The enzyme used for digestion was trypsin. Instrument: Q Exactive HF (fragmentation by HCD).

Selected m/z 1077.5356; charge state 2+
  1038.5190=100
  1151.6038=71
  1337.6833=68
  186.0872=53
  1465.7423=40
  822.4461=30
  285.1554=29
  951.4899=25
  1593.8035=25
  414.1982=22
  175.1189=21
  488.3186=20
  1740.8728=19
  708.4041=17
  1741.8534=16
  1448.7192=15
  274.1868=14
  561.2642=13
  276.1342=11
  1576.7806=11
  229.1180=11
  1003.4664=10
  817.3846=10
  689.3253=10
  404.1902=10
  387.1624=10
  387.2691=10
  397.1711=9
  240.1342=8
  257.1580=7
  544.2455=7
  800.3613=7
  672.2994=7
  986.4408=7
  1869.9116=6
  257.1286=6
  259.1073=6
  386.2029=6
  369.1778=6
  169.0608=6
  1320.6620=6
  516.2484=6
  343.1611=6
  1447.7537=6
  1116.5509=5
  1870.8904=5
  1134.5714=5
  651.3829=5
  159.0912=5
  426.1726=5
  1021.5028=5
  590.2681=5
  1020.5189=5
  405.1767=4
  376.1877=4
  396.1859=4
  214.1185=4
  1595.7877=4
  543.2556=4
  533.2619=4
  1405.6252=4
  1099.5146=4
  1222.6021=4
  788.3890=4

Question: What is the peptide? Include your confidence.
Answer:
1) ANVEFQQWLSENGYTIVR [99%]

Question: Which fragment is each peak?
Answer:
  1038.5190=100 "y9"
  1151.6038=71 "y10"
  1337.6833=68 "y11"
  186.0872=53 "b2"
  1465.7423=40 "y12"
  822.4461=30 "y7"
  285.1554=29 "b3"
  951.4899=25 "y8"
  1593.8035=25 "y13"
  414.1982=22 "b4"
  175.1189=21 "y1"
  488.3186=20 "y4"
  1740.8728=19 "y14"
  708.4041=17 "y6"
  1741.8534=16 "unknown"
  1448.7192=15 "y12-NH3"
  274.1868=14 "y2"
  561.2642=13 "b5"
  276.1342=11 "internal FQ"
  1576.7806=11 "y13-NH3"
  229.1180=11 "internal VE"
  1003.4664=10 "b8"
  817.3846=10 "b7"
  689.3253=10 "b6"
  404.1902=10 "internal FQQ"
  387.1624=10 "unknown"
  387.2691=10 "y3"
  397.1711=9 "b4-NH3"
  240.1342=8 "unknown"
  257.1580=7 "a3"
  544.2455=7 "b5-NH3"
  800.3613=7 "b7-NH3"
  672.2994=7 "b6-NH3"
  986.4408=7 "b8-NH3"
  1869.9116=6 "y15"
  257.1286=6 "unknown"
  259.1073=6 "unknown"
  386.2029=6 "a4"
  369.1778=6 "unknown"
  169.0608=6 "b2-NH3"
  1320.6620=6 "y11-NH3"
  516.2484=6 "internal WLSE"
  343.1611=6 "internal NVE"
  1447.7537=6 "unknown"
  1116.5509=5 "b9"
  1870.8904=5 "unknown"
  1134.5714=5 "y10-NH3"
  651.3829=5 "y5"
  159.0912=5 "imm(W)"
  426.1726=5 "unknown"
  1021.5028=5 "y9-NH3"
  590.2681=5 "internal FQQW"
  1020.5189=5 "y9-H2O"
  405.1767=4 "internal EFQ"
  376.1877=4 "internal VEF"
  396.1859=4 "b4-H2O"
  214.1185=4 "internal NV"
  1595.7877=4 "unknown"
  543.2556=4 "b5-H2O"
  533.2619=4 "unknown"
  1405.6252=4 "unknown"
  1099.5146=4 "b9-NH3"
  1222.6021=4 "unknown"
  788.3890=4 "unknown"